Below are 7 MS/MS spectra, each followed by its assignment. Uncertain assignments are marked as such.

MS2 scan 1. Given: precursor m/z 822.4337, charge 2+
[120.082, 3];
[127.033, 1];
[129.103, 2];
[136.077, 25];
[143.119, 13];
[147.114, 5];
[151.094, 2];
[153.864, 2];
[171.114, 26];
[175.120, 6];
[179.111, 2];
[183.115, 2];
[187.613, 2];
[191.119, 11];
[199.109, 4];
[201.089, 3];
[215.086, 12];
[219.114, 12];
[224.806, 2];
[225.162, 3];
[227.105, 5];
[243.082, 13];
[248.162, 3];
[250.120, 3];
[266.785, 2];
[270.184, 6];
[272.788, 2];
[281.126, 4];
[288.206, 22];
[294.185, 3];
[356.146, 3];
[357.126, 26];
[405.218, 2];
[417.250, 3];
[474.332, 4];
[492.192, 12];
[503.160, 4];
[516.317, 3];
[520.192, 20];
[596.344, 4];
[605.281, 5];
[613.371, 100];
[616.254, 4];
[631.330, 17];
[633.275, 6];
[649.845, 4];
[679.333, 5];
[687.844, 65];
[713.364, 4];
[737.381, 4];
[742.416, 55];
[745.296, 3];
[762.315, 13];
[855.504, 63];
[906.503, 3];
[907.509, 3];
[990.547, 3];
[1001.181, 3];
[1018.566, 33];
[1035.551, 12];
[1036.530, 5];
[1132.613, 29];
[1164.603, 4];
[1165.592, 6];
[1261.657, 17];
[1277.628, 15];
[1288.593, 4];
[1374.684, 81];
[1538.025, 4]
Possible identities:
* (ac)-LVPC(cam)NYLEPVELR [0.99]
Matched intensity: 41%
Bonds covered: 9 of 12
Precursor neutral mass: 1642.853 Da
Peak assignments: {"imm. Y": 136.077, "y1": 175.120, "internal EP-28": 199.109, "internal EP": 227.105, "y2": 288.206, "y3": 417.250, "y4": 516.317, "y5-17": 596.344, "y5": 613.371, "y6": 742.416, "y7": 855.504, "y8": 1018.566, "y9": 1132.613}

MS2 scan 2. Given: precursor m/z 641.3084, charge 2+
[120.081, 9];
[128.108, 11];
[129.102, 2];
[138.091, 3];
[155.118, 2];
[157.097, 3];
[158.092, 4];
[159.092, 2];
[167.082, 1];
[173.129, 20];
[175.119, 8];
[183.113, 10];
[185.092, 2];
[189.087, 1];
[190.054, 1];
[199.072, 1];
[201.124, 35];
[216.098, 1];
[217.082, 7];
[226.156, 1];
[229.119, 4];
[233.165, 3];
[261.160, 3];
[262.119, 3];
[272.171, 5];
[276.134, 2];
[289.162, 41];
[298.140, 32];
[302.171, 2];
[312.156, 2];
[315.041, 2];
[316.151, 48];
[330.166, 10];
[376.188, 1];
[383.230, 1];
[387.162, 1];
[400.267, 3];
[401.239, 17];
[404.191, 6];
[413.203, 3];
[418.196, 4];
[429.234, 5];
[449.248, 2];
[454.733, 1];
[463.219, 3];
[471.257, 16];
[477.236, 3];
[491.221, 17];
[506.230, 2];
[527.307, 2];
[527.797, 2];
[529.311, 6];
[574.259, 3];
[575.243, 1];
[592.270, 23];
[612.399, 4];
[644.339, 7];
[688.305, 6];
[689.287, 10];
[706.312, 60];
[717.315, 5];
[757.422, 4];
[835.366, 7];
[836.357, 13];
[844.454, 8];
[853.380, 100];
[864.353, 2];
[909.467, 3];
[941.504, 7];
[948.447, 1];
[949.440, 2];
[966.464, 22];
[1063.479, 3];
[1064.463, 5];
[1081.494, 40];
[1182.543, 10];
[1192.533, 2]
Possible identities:
* VTDIFNTSDGGR [0.99]
Matched intensity: 82%
Bonds covered: 10 of 11
Precursor neutral mass: 1280.602 Da
Peak assignments: {"imm. F": 120.081, "y1-17": 158.092, "a2": 173.129, "y1": 175.119, "b2-18": 183.113, "internal TS": 189.087, "internal TD-18": 199.072, "b2": 201.124, "internal NT": 216.098, "internal TD": 217.082, "internal DI": 229.119, "internal IF-28": 233.165, "internal IF": 261.160, "internal FN": 262.119, "y3": 289.162, "b3-18": 298.140, "internal TDI-18": 312.156, "b3": 316.151, "internal TDI": 330.166, "internal DIF": 376.188, "y4-17": 387.162, "a4": 401.239, "y4": 404.191, "b4": 429.234, "internal TDIF": 477.236, "y5": 491.221, "y6-18": 574.259, "y6-17": 575.243, "y6": 592.270, "y7-18": 688.305, "y7-17": 689.287, "y7": 706.312, "y8-18": 835.366, "y8-17": 836.357, "y8": 853.380, "y9-18": 948.447, "y9-17": 949.440, "y9": 966.464, "y10-18": 1063.479, "y10-17": 1064.463, "y10": 1081.494, "y11": 1182.543}

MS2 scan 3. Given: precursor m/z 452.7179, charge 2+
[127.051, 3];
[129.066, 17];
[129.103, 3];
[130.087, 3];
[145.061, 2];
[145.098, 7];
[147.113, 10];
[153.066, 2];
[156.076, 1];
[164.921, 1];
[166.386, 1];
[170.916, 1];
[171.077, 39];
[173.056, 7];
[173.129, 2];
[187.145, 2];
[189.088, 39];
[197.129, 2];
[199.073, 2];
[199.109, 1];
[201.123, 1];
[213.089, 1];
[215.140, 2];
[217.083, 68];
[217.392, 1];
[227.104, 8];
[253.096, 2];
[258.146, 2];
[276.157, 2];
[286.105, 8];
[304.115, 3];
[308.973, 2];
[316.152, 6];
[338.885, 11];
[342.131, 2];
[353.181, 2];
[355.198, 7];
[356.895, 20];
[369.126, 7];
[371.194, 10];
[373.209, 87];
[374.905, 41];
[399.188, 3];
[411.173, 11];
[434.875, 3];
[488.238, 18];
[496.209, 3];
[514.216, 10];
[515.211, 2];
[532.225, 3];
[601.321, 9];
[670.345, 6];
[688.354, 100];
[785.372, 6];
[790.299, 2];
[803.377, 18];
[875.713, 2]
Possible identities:
* TDSLDPEK [0.99]
Matched intensity: 68%
Bonds covered: 7 of 7
Precursor neutral mass: 903.421 Da
Peak assignments: {"y1-18": 129.103, "y1-17": 130.087, "y1": 147.113, "internal SL-28": 173.129, "a2": 189.088, "b2-18": 199.073, "internal PE-28": 199.109, "internal SL": 201.123, "internal DP": 213.089, "b2": 217.083, "internal PE": 227.104, "y2-18": 258.146, "y2": 276.157, "b3-18": 286.105, "b3": 304.115, "internal DSL": 316.152, "internal DPE": 342.131, "y3-18": 355.198, "y3": 373.209, "b4-18": 399.188, "y4": 488.238, "b5-18": 514.216, "b5": 532.225, "y5": 601.321, "y6-18": 670.345, "y6": 688.354, "y7-18": 785.372, "y7": 803.377}

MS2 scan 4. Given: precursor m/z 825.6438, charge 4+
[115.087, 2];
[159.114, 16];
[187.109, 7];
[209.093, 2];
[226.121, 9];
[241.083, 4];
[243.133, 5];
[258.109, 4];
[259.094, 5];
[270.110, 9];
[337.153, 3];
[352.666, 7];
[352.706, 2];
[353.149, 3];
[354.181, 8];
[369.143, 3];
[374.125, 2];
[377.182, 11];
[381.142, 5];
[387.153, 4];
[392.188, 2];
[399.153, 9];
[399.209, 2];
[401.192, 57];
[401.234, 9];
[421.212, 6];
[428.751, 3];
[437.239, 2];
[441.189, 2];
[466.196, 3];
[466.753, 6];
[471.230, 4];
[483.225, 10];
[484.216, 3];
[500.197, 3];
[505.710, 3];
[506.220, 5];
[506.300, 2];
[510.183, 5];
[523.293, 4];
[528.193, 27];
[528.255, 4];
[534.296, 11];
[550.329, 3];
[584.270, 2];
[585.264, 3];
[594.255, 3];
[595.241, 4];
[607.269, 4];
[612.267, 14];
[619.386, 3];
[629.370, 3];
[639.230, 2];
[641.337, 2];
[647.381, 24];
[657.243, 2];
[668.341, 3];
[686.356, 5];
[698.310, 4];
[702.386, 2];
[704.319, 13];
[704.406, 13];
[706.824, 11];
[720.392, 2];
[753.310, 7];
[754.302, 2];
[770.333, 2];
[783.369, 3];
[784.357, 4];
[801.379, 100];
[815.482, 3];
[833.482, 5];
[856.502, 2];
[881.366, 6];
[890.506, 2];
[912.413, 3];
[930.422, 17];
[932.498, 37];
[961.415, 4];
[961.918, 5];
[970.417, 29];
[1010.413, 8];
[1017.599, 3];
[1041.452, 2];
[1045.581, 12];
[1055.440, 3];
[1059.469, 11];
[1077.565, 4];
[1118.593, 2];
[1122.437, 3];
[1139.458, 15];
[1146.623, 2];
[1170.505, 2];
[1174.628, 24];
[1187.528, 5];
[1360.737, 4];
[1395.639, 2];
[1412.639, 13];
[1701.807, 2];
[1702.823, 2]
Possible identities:
* SVPPPELIGPMLEPGDEEPQQEEPPTESRD [0.99]
Matched intensity: 68%
Bonds covered: 15 of 29
Precursor neutral mass: 3298.546 Da
Peak assignments: {"a2": 159.114, "b2": 187.109, "internal PQ": 226.121, "internal EE-18": 241.083, "internal EL": 243.133, "internal QE": 258.109, "internal EE": 259.094, "internal PGD": 270.110, "y6(2+)": 352.666, "internal PQQ": 354.181, "internal QEE-18": 369.143, "y3": 377.182, "internal QEE": 387.153, "y7-18(2+)": 392.188, "internal EPGD": 399.153, "internal IGPM": 399.209, "y7(2+)": 401.192, "internal PPPE": 421.212, "internal PPEL": 437.239, "internal PMLE": 471.230, "internal EPQQ": 483.225, "y4": 506.220, "internal PGDEE": 528.193, "internal PPPEL": 534.296, "internal PPELI": 550.329, "y10-18(2+)": 585.264, "y5": 607.269, "internal PQQEE": 612.267, "internal PPPELI": 647.381, "internal PPTESR": 668.341, "y12-17(2+)": 698.310, "b7-18": 702.386, "y6": 704.319, "y12(2+)": 706.824, "b7": 720.392, "y7-18": 783.369, "y7-17": 784.357, "y7": 801.379, "b8-18": 815.482, "b8": 833.482, "b9": 890.506, "y8-18": 912.413, "y8": 930.422, "y17-18(2+)": 961.415, "y17-17(2+)": 961.918, "y17(2+)": 970.417, "y9-18": 1041.452, "y9": 1059.469, "b11": 1118.593, "y10-17": 1170.505, "y10": 1187.528, "b13": 1360.737, "y12": 1412.639}

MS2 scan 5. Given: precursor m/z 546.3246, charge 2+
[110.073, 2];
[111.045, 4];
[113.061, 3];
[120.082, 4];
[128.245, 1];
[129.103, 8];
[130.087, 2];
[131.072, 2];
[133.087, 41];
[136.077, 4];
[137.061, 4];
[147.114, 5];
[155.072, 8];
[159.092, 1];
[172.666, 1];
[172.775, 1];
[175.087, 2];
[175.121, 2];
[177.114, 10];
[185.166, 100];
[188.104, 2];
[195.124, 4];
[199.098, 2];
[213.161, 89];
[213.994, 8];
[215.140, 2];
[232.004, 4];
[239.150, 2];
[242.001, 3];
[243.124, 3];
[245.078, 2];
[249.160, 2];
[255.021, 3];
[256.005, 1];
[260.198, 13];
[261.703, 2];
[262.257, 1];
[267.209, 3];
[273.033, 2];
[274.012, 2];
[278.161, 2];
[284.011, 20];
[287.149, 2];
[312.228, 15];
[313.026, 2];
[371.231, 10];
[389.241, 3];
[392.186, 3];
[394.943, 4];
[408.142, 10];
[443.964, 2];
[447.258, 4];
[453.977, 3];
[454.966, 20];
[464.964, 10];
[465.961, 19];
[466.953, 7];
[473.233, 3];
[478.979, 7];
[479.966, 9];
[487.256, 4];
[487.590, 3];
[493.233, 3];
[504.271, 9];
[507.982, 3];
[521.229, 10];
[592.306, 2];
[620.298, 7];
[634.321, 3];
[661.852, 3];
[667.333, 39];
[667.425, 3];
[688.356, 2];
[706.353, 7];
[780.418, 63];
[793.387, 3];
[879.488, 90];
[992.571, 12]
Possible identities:
* VLVLYDELK [0.50]
* VLVLYDEIK [0.50]
These differ only by I and L, which have the same mass.
Precursor neutral mass: 1090.635 Da
Peak assignments (first sequence): {"y1-18": 129.103, "y1-17": 130.087, "imm. Y": 136.077, "y1": 147.114, "a2": 185.166, "b2": 213.161, "internal DE": 245.078, "y2": 260.198, "b3": 312.228, "y3-18": 371.231, "y3": 389.241, "internal LYD": 392.186, "internal YDE": 408.142, "y4": 504.271, "internal LYDE": 521.229, "y5": 667.333, "y6": 780.418, "y7": 879.488, "y8": 992.571}

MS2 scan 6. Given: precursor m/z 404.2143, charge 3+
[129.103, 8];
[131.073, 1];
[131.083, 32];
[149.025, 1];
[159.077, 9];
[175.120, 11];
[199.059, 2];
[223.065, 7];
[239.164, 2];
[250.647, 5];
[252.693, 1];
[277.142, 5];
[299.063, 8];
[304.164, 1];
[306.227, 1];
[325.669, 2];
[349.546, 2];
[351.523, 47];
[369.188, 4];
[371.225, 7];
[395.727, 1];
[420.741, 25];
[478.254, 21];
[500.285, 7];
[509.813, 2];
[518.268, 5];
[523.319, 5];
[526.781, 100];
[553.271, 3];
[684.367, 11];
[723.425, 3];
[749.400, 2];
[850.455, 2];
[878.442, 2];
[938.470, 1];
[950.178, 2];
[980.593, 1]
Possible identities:
* SAPDRPSPVER [0.99]
Matched intensity: 80%
Bonds covered: 7 of 10
Precursor neutral mass: 1209.621 Da
Peak assignments: {"a2": 131.083, "b2": 159.077, "y1": 175.120, "y4(2+)": 250.647, "y2": 304.164, "y9(3+)": 351.523, "internal PDR": 369.188, "y7(2+)": 420.741, "y8(2+)": 478.254, "y4": 500.285, "y9-17(2+)": 518.268, "y9(2+)": 526.781, "y6": 684.367, "y8-17": 938.470}

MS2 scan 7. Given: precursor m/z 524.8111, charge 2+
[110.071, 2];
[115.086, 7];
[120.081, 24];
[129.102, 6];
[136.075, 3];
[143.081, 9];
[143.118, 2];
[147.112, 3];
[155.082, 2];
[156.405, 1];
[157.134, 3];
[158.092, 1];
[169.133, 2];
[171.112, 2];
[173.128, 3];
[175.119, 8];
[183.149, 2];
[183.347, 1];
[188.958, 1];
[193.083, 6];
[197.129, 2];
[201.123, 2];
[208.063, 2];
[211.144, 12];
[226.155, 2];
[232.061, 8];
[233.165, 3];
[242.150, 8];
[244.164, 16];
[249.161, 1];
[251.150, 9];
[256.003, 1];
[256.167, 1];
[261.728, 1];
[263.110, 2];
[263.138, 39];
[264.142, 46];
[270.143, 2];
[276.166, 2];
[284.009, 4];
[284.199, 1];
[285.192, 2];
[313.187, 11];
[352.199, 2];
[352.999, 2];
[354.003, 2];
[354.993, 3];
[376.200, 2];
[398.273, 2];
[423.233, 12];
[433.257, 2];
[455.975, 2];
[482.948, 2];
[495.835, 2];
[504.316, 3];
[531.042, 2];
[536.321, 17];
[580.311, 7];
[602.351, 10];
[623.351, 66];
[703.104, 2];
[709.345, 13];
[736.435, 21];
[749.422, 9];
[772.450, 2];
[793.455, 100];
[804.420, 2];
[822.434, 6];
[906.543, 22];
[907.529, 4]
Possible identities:
* AALGLSLFTR [0.99]
Matched intensity: 55%
Bonds covered: 8 of 9
Precursor neutral mass: 1047.608 Da
Peak assignments: {"a2": 115.086, "imm. F": 120.081, "b2": 143.081, "internal LG-28": 143.118, "y1-17": 158.092, "internal LG": 171.112, "internal LS-28": 173.128, "y1": 175.119, "internal LS": 201.123, "internal ALG": 242.150, "b3": 256.167, "y2": 276.166, "internal LGL": 284.199, "a4": 285.192, "b4": 313.187, "y3": 423.233, "y4": 536.321, "y5": 623.351, "y6": 736.435, "y7": 793.455, "y8": 906.543}

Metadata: Sample origin: Homo sapiens. Fragmentation: HCD.